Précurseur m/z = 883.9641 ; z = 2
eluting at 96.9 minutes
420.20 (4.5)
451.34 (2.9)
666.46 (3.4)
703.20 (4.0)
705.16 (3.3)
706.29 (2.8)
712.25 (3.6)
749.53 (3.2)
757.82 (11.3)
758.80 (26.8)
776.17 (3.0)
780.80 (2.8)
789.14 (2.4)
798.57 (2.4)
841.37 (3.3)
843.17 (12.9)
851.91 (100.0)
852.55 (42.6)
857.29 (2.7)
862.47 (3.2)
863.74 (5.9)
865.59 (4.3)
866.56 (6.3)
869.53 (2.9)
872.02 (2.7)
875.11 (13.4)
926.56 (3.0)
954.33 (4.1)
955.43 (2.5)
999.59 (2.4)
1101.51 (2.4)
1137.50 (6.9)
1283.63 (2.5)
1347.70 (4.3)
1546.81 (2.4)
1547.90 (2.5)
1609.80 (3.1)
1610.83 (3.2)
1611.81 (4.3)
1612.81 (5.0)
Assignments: {"420.20": "b1", "451.34": "y1", "666.46": "y3", "712.25": "b3", "841.37": "b4", "875.11": "prec-H2O 2+", "926.56": "y5", "954.33": "b5", "955.43": "b5 isotope", "1101.51": "b6", "1347.70": "y8"}
Rank 1: (+304.21)-DYQ(+0.98)ELM(+15.99)NTK(+304.21)
Chance of being right: 0.75
Observed mass: 1765.914 Da

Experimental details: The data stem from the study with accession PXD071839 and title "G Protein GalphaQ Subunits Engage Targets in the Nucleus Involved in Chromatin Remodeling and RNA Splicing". The biological material was derived from Homo sapiens. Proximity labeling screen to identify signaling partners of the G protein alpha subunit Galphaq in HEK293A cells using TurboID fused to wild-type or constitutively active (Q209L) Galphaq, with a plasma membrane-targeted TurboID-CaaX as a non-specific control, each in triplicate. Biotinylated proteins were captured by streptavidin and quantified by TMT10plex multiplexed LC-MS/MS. The protease used was trypsin. Precursors were fragmented using CID; instrument: Orbitrap Fusion. Fragment masses are of low resolution, good to about 0.5 m/z.